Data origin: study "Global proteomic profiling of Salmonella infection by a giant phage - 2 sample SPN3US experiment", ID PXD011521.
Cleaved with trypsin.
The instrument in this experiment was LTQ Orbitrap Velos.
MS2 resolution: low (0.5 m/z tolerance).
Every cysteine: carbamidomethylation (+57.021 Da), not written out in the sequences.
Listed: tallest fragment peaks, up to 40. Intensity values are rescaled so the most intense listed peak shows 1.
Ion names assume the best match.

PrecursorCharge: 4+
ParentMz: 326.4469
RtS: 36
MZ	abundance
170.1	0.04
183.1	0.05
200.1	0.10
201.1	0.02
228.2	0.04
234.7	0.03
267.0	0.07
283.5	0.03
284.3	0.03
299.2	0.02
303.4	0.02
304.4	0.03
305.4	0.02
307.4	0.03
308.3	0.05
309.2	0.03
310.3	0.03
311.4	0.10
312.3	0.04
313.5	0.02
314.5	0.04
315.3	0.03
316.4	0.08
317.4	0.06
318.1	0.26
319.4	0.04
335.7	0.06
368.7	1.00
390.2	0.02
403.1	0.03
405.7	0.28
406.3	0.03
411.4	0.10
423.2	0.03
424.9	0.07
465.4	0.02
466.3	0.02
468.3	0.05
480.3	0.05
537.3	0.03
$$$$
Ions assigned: b2 = 200.1 | b3 = 299.2 | b7^2 or y10^3 = 368.7 | y3 = 411.4 | y4 = 468.3
First choice: AQVRPLAVGVHR (confident)
Elemental formula: C57H99N21O14
Cleavages seen: 4 of 11
Neutral mass: 1301.758 Da